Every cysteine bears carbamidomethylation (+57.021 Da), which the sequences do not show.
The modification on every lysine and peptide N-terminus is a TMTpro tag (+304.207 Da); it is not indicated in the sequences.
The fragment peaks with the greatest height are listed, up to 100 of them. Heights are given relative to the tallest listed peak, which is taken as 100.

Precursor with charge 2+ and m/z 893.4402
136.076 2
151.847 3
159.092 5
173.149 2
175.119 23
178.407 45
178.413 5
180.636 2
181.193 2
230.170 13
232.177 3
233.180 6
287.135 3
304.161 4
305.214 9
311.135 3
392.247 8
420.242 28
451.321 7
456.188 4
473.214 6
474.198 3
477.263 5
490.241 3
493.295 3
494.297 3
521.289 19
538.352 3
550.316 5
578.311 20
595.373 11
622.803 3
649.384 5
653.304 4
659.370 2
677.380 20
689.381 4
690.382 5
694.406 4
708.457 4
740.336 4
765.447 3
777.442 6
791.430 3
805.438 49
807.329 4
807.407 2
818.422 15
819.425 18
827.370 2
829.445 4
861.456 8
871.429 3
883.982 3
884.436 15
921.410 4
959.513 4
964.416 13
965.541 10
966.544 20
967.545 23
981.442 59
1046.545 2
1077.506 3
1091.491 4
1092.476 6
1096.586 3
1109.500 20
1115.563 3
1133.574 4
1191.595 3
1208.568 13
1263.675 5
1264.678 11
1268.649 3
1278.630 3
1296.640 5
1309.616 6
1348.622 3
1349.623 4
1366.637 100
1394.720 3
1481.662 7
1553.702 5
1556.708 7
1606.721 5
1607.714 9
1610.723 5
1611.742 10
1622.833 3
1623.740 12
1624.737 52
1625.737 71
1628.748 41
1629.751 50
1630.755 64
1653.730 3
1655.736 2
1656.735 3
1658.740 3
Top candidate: DGTVQPGSSYWER
Confidence: 0.99
Mods: only the fixed ones; Molecular formula: C72[13C]7H117N19[15N]2O26; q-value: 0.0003; From protein: Immunoglobulin superfamily member 3 (IGSF3, O75054); Location: 466-478; Taxon: Homo sapiens; Neutral mass: 1784.866 Da; Stretches of unproven order: P6-G7
Identified fragments:
  136.08 imm Y
  159.09 imm W
  175.12 y1
  287.14 y2-17
  304.16 y2
  305.21 whole tag
  392.25 a1
  420.24 b1
  473.21 y3-17
  477.26 b2
  490.24 y3
  550.32 a3
  578.31 b3
  649.38 a4
  653.30 y4
  659.37 b4-18
  677.38 b4
  740.34 y5
  777.44 a5
  805.44 b5
  827.37 y6
  884.44 prec-18^2
  959.51 b7
  964.42 y8-17
  981.44 y8
  1046.55 b8
  1091.49 y9-18
  1092.48 y9-17
  1109.50 y9
  1115.56 b9-18
  1133.57 b9
  1208.57 y10
  1268.65 a10
  1278.63 b10-18
  1296.64 b10
  1309.62 y11
  1348.62 y12-18
  1349.62 y12-17
  1366.64 y12

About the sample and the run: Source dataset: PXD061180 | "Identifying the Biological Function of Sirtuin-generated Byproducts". The specimen is from Homo sapiens. Conditions of this sample: strain: HCT116; material: cell lysate; extract: soluble fraction after 48-58 °C heat gradient; multiplexed treatments: water control, O-acetyl-ADP-ribose, ADP-ribose, nicotinamide, NAD, AMP (1 mM each). Cleavage enzyme: trypsin. MS/MS on Orbitrap Fusion Lumos, fragmentation by HCD.